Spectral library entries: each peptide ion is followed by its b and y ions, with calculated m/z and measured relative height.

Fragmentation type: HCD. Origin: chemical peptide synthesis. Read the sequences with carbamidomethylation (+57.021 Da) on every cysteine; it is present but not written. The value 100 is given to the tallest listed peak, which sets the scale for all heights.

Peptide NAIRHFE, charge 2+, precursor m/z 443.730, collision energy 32
148.060 21 y(1)
186.087 38 b(2)
295.129 38 y(2)
296.669 20 b(5) 2+
386.709 20 y(6) 2+
432.188 20 y(3)
455.272 58 b(4)
588.289 56 y(4)
592.331 100 b(5)
701.373 81 y(5)
772.410 36 y(6)

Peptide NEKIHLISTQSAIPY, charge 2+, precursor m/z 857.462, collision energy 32
182.081 2 y(1)
244.093 3 b(2)
279.134 100 y(2)
392.218 3 y(3)
485.272 2 b(4)
582.822 3 b(10) 2+
622.331 4 b(5)
626.338 5 b(11) 2+
661.857 5 b(12) 2+
718.399 2 b(13) 2+
735.415 7 b(6)
848.499 10 b(7)
935.531 3 b(8)
1036.579 2 b(9)
1164.637 2 b(10)
1251.669 2 b(11)
1322.706 11 b(12)
1435.790 15 b(13)

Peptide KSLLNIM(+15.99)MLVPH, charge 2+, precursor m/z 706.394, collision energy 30
156.077 31 y(1)
216.134 2 b(2)
253.130 100 y(2)
329.218 2 b(3)
352.198 7 y(3)
408.736 2 b(7) 2+
442.302 3 b(4)
530.798 1 b(9) 2+
556.345 1 b(5)
596.323 1 y(5)
669.429 3 b(6)
743.358 3 y(6)
816.465 2 b(7)
856.442 2 y(7)
947.505 4 b(8)
970.485 3 y(8)
1060.589 9 b(9)
1083.569 1 y(9)
1159.658 33 b(10)
1283.685 2 y(11)